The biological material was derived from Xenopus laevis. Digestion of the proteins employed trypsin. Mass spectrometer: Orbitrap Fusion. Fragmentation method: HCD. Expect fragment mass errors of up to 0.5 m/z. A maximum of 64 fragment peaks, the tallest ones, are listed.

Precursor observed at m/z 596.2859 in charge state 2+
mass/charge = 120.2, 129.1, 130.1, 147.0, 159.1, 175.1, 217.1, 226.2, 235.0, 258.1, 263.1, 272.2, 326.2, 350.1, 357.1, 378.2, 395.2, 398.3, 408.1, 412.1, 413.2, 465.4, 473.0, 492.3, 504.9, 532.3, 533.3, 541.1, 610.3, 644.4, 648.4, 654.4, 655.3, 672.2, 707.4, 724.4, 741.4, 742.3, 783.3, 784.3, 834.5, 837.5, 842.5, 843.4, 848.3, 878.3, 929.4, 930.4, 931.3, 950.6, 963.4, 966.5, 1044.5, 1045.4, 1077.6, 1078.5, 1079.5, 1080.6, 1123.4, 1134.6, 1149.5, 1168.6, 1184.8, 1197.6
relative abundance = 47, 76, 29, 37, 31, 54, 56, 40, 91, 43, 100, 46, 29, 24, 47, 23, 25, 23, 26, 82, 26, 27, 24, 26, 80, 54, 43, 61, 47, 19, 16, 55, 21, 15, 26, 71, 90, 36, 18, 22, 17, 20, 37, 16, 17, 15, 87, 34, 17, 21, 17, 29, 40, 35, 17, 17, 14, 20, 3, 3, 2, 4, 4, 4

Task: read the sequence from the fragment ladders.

The precursor at m/z 596.2859 with charge 2+ has a neutral mass of 1190.557 Da.

y ions, from the C-terminus, starting at water plus a proton (19.018):
y1 147.0: +128.0 = K/Q
y3 412.1: +265.1 = a gap consistent with H + K/Q
y4 541.1: +129.0 = E
y5 654.4: +113.3 = L/I
y6 741.4: +87.0 = S
y7 842.5: +101.1 = T
y8 929.4: +86.9 = S
y9 1044.5: +115.1 = D
What remains between the final y ion and the whole peptide (MH+)? 147.1 = F

The b series is read from the N-terminus and starts from a proton (1.007):
b2 263.1: +262.1 = a gap consistent with D + F, or D + M(+15.99), or M + M, or V + Y
b3 350.1: +87.0 = S

Combined: FDSTSLE[265.1 Da](K/Q). These steps give only the mass of each gap. L is written for L/I.

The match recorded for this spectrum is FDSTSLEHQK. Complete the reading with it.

265.1: HQ, 265.117 by calculation
Peptide mass: 1190.557 Da (calculated).

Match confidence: 99%
Fragment assignments: b2 at 263.1, a2 at 235.0, y6 at 741.4, y8 at 929.4, y3 at 412.1, y1-H2O at 129.1, y4 at 541.1, y5 at 654.4, y9 at 1044.5, y1 at 147.0, y7 at 842.5, y6 13C at 742.3, y8 13C at 930.4, y8(2+) at 465.4, y3 13C at 413.2, y3-NH3 at 395.2, b3 at 350.1, y5 13C at 655.3, y7 13C at 843.4